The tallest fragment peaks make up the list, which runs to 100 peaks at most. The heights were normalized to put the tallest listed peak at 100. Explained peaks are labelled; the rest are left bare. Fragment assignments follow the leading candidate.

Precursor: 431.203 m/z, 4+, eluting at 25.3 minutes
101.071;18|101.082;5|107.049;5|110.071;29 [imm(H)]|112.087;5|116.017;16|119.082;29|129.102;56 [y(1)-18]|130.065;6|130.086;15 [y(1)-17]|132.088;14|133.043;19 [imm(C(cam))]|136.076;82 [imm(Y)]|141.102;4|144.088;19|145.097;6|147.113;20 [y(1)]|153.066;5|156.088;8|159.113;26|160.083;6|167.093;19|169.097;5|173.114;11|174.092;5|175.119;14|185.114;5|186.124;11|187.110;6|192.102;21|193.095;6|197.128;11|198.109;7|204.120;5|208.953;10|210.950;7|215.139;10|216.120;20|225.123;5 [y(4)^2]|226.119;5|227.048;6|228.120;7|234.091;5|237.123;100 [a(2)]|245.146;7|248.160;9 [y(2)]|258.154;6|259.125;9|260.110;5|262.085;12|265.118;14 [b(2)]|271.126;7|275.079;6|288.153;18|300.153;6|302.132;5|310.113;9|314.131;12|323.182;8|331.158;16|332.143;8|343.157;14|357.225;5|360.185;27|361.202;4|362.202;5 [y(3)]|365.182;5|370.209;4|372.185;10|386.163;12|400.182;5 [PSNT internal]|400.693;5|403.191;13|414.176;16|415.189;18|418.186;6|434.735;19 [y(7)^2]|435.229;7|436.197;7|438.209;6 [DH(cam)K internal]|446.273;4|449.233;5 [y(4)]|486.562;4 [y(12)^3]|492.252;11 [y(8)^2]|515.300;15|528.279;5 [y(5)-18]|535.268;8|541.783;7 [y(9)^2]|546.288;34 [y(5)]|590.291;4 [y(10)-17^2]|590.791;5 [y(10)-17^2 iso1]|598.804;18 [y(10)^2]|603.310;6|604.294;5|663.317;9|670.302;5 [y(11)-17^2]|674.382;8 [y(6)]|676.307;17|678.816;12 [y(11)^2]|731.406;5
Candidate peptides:
  TYTC(cam)NVDH(cam)KPSNTK	55%
  TYTC(cam)NVDHK(cam)PSNTK	15%
  anything else	30%
The peaks do not settle the modification site.

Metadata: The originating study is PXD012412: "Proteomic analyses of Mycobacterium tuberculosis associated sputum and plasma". The study's record names Mycobacterium tuberculosis and Homo sapiens. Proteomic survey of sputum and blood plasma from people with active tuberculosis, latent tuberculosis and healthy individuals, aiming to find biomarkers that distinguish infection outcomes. Recorded for this sample: extract: FASP tryptic digest. Digestion: trypsin. Spectra from Q Exactive, fragmentation method HCD.